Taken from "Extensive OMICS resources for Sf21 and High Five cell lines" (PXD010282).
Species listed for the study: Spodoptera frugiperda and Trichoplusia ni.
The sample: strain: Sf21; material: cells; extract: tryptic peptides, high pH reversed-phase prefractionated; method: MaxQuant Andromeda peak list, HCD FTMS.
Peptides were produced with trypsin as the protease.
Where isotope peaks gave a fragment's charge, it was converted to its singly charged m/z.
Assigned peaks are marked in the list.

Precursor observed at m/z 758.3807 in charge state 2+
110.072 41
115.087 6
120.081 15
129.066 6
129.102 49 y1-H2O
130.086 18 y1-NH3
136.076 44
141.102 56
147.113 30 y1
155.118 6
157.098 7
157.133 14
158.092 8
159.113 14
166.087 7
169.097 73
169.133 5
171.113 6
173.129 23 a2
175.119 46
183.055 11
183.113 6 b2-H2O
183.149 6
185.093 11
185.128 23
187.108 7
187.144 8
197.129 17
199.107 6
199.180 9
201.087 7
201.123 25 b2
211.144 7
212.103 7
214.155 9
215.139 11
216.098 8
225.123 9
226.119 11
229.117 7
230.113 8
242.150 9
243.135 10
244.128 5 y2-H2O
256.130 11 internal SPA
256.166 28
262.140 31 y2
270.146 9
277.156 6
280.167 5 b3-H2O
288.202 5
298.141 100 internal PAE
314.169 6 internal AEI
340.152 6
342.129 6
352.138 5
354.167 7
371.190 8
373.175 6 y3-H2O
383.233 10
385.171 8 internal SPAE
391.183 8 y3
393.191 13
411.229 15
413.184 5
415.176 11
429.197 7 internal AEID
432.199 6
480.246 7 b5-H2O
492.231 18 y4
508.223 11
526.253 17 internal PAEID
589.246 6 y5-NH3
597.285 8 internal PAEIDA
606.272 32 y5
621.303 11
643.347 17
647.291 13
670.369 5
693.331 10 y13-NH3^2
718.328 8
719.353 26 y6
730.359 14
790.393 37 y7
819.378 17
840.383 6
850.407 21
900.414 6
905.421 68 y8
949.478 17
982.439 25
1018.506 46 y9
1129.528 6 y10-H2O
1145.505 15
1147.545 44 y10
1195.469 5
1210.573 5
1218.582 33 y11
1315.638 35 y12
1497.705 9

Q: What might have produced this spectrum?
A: LSPAEIDALNTEN[+0.9840]K
Confidence: secure

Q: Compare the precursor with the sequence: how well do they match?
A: Theoretical m/z 758.3805; mass error +0.3 ppm.

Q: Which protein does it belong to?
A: Eukaryotic translation initiation factor 3 subunit L (LOC118272766, A0A2H1X138, Spodoptera frugiperda), residues 178 to 191 (not unique: other genes encoding it, 1).

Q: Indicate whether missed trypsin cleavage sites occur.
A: No missed sites.